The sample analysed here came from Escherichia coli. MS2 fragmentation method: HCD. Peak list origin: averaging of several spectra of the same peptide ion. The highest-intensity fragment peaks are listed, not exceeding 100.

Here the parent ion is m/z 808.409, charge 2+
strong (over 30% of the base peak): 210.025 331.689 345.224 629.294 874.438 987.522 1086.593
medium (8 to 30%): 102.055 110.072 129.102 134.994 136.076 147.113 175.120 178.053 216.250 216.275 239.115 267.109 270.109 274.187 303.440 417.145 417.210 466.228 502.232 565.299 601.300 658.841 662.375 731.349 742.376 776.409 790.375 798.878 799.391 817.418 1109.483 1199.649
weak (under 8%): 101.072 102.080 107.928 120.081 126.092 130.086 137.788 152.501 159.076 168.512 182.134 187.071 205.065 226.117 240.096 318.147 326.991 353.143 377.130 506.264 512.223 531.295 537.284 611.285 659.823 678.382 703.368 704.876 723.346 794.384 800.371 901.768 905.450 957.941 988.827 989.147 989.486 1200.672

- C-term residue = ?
  Residue: arginine (R).

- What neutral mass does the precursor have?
  1614.803 Da = 2 × (m/z − 1.00728).

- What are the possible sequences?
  {"PDGM[+15.9949]LVLGNTAADGIR": "firm"}

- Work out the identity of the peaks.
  {"175.120": "y1", "270.109": "b3", "318.147": "internal GM[+15.9949]L", "345.224": "y3", "353.143": "b4-CH4SO", "417.145": "b4", "417.210": "internal GM[+15.9949]LV", "466.228": "b5-CH4SO", "512.223": "b5-H2O", "531.295": "y5", "565.299": "b6-CH4SO", "601.300": "a6", "611.285": "b6-H2O", "629.294": "b6", "678.382": "b7-CH4SO", "703.368": "y7", "742.376": "b7", "776.409": "precursor-CH4SO^2+", "799.391": "b8", "817.418": "y8", "874.438": "y9", "987.522": "y10", "1086.593": "y11"}